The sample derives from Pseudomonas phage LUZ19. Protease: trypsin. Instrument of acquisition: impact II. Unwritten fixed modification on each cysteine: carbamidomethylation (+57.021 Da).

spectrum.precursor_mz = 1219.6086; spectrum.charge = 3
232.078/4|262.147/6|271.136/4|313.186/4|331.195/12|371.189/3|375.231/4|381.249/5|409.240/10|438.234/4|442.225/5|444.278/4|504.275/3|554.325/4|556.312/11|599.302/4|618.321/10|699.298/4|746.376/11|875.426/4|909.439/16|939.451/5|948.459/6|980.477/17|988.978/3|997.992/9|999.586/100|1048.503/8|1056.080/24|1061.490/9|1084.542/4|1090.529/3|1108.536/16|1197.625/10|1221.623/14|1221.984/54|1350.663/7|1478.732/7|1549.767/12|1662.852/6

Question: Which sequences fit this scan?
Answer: {"QAALAVYTHEIGPDETAQVIAQELQAYQNELSR": "99%"}

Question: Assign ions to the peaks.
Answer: y8 at 980.48 | y7 at 909.44 | y9 at 1108.54 | y10 at 1221.62 | y13 at 1549.77 | y6 at 746.38 | b11 at 1197.63 | y5 at 618.32 | b19++ at 997.99 | y12 at 1478.73 | y11 at 1350.66 | b18++ at 948.46 | y2 at 262.15 | y14 at 1662.85 | b18-H2O++ at 939.45 | b5-NH3 at 438.23 | b10 at 1084.54 | y3 at 375.23 | int IAQ at 313.19 | b17-H2O++ at 875.43 | b3 at 271.14 | b6 at 554.33 | int QEL at 371.19 | y4 at 504.28 | y9-H2O at 1090.53 | b19-H2O++ at 988.98